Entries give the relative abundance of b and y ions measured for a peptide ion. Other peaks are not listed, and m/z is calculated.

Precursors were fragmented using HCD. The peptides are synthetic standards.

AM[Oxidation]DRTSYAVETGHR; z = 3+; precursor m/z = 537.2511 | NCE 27
175.119 , 9.3 <y1>
235.627 , 9.3 <y4++>
300.148 , 9.3 <y5++>
312.178 , 4.7 <y2>
339.647 , 4.7 <b6++>
349.683 , 23.3 <y6++>
369.199 , 27.9 <y3>
385.201 , 9.3 <y7++>
421.179 , 14.0 <b7++>
456.698 , 32.6 <b8++>
470.247 , 58.2 <y4>
506.232 , 11.6 <b9++>
570.753 , 4.7 <b10++>
599.290 , 100.0 <y5>
678.288 , 14.0 <b6>
696.337 , 7.0 <y12++>
698.358 , 37.2 <y6>
769.395 , 16.3 <y7>
841.351 , 25.6 <b7>
912.388 , 67.4 <b8>
1011.456 , 16.3 <b9>
1140.499 , 4.7 <b10>

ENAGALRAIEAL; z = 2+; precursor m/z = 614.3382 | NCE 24
132.102 , 100.0 <y1>
203.139 , 92.8 <y2>
244.093 , 31.3 <b2>
315.130 , 18.1 <b3>
332.182 , 27.7 <y3>
392.209 , 6.0 <b8++>
443.188 , 6.0 <b5>
448.751 , 9.6 <b9++>
513.272 , 62.6 <b10++>
548.791 , 45.8 <b11++>
549.817 , 8.4 <y11++>
672.404 , 25.3 <y6>
712.374 , 12.0 <b7>
783.411 , 18.1 <b8>
785.488 , 32.5 <y7>
856.525 , 9.6 <y8>
896.495 , 48.2 <b9>
913.547 , 47.0 <y9>
984.584 , 43.4 <y10>
1025.537 , 51.8 <b10>
1096.575 , 21.7 <b11>

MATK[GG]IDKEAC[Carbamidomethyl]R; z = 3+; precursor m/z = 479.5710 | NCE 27
175.119 , 2.0 <y1>
203.085 , 12.0 <b2>
332.166 , 3.0 <y5++>
335.150 , 1.0 <y2>
389.679 , 3.0 <y6++>
406.187 , 5.0 <y3>
446.221 , 4.0 <y7++>
535.229 , 7.0 <y4>
567.290 , 14.0 <y8++>
617.814 , 80.0 <y9++>
653.333 , 100.0 <y10++>
663.324 , 5.0 <y5>
774.381 , 1.0 <b6>
778.351 , 6.0 <y6>
891.435 , 7.0 <y7>

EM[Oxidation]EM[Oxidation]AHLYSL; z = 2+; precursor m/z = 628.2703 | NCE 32
110.071 , 9.0 <imm(H)>
132.102 , 54.0 <y1>
219.134 , 100.0 <y2>
277.085 , 19.0 <b2>
381.133 , 9.0 <b6++>
382.197 , 8.0 <y3>
406.128 , 3.0 <b3>
437.675 , 8.0 <b7++>
490.231 , 2.0 <y8++>
519.207 , 2.0 <b8++>
562.723 , 1.0 <b9++>
624.200 , 2.0 <b5>
632.340 , 10.0 <y5>
703.377 , 10.0 <y6>
850.413 , 11.0 <y7>
874.343 , 21.0 <b7>
979.455 , 22.0 <y8>
1037.407 , 8.0 <b8>
1124.439 , 2.0 <b9>

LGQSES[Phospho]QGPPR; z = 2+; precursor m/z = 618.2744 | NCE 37
171.113 , 27.0 <b2>
175.119 , 75.0 <y1>
272.172 , 29.0 <y2>
299.171 , 15.0 <b3>
369.224 , 68.0 <y3>
426.246 , 100.0 <y4>
554.305 , 36.0 <y5>
721.303 , 11.0 <y6>
937.378 , 27.0 <y8>